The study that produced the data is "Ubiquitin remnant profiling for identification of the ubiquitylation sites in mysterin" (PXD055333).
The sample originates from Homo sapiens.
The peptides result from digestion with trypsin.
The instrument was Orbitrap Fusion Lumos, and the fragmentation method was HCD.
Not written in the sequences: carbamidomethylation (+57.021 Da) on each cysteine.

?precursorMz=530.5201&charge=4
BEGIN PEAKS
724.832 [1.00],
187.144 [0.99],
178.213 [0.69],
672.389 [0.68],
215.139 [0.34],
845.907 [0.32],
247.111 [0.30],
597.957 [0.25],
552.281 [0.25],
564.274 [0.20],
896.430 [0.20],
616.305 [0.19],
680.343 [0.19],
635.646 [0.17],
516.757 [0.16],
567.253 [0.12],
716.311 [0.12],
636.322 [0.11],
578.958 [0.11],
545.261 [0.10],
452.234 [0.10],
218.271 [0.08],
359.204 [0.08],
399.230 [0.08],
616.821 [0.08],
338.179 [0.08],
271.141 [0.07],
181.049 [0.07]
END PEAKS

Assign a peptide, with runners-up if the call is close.
1. TLITK[GG]GCQAEADRAEVSR, probability 0.99

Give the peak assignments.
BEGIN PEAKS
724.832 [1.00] y13++,
187.144 [0.99] a2+,
178.213 [0.69] ?,
672.389 [0.68] ?,
215.139 [0.34] b2+,
845.907 [0.32] y14++,
247.111 [0.30] ?,
597.957 [0.25] y15+++,
552.281 [0.25] y10++,
564.274 [0.20] y14+++,
896.430 [0.20] y15++,
616.305 [0.19] y11++,
680.343 [0.19] ?,
635.646 [0.17] y16+++,
516.757 [0.16] y9++,
567.253 [0.12] ?,
716.311 [0.12] y13-NH3++,
636.322 [0.11] ?,
578.958 [0.11] ?,
545.261 [0.10] ?,
452.234 [0.10] y8++,
218.271 [0.08] ?,
359.204 [0.08] y6++,
399.230 [0.08] ?,
616.821 [0.08] ?,
338.179 [0.08] ?,
271.141 [0.07] ?,
181.049 [0.07] ?
END PEAKS

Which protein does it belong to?
RRP12-like protein (RRP12, Q5JTH9), residues 667 to 684.

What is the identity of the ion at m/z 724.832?
The signal at m/z 724.832 is annotated y13++: the last 13 residues (GCQAEADRAEVSR), charge 2+.